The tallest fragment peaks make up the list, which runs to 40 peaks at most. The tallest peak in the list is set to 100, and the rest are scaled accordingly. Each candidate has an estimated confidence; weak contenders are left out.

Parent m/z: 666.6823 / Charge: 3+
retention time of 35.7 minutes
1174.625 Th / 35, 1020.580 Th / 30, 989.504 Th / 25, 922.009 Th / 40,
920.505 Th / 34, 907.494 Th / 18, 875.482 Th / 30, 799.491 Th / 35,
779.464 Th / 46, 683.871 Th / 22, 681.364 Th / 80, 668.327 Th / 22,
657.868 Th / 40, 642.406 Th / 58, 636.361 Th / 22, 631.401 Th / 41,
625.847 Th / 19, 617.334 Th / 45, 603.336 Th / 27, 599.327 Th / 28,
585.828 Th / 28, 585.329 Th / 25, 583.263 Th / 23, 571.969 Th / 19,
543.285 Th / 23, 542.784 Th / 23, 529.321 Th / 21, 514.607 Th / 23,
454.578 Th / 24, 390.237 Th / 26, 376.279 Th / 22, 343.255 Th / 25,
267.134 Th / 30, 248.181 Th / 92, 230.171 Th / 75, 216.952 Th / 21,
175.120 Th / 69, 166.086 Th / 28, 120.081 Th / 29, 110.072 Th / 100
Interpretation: (tmt)-ELGIHPYGHQPTATTF (probable)
Elemental formula: C89[13C]4H137N22[15N]O26; Monoisotopic mass: 1997.0210 Da; Mass error: +2.1 ppm; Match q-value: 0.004; Precursor neutral mass: 1997.025 Da; Order not fixed by the main ion series: E1-G3, P6-H9, P11-T14
Annotation:
ion	m/z
immonium H	110.072
immonium F	120.081
y1	166.086
cleaved tag	230.171
y2	267.134
b5++	390.237
b3	529.321
PYGHQ internal	583.263
b9++	617.334
b4	642.406
b10++	681.364
b5	779.464

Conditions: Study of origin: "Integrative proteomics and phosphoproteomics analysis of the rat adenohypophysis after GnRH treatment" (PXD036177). Source species: Rattus norvegicus. Experimental condition: material: adenohypophysis; multiplexed conditions: negative control and GnRH (gonadorelin) treated. Digestion enzyme: trypsin. The peptide ions were fragmented by HCD; the mass spectrometer was Q Exactive HF.